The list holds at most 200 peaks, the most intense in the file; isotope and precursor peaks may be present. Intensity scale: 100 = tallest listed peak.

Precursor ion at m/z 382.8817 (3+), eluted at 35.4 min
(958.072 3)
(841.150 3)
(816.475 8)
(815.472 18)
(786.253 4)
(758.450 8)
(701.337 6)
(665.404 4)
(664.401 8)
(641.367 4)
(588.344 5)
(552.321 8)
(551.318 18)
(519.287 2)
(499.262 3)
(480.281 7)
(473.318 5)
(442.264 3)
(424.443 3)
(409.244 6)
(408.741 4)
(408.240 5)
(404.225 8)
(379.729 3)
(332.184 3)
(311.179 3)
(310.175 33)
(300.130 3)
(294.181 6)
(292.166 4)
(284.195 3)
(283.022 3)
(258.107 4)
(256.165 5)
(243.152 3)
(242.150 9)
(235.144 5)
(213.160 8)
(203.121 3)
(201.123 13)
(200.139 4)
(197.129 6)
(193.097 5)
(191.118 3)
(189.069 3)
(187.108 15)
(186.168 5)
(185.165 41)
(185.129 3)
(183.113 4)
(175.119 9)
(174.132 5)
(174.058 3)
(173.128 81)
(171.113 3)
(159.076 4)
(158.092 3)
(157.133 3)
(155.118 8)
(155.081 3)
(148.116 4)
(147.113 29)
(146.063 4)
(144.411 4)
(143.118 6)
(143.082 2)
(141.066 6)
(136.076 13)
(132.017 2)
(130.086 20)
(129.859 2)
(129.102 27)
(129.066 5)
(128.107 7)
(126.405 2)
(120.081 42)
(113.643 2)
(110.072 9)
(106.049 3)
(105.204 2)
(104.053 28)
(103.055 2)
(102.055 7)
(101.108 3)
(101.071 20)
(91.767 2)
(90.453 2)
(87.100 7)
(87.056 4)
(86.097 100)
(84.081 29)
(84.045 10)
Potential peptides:
#1 TVMGGLDRAVK (99%)
Modifications: none | Chemical formula: C48H87N15O15S | Calculated mass: 1145.6227 Da | Precursor mass error: +0.5 ppm | Intensity explained: 47% | Measured neutral mass: 1145.623 Da | Residues whose order the peaks leave open: T1-V2, G5-L6, R8-V10
Fragment assignments:
86.097 → Imm-L/I
173.128 → a2
147.113 → y1
84.081 → Imm-K-NH3
104.053 → Imm-M
129.102 → y1-H2O
130.086 → y1-NH3
815.472 → y8
201.123 → b2
816.475 → y8 M+1
758.450 → y7
87.100 → Imm-L/I M+1
473.318 → y4
408.240 → y8^2
174.132 → a2 M+1
588.344 → y5
183.113 → b2-H2O
148.116 → y1 M+1
408.741 → y8^2 M+1
379.729 → y7^2
101.108 → Imm-K

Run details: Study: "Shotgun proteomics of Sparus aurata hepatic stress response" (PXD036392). The sample under study is from Sparus aurata. Conditions of this sample: material: liver; trial: overcrowding; time: 54 days. The protease used was trypsin. For these measurements the instrument was Q Exactive.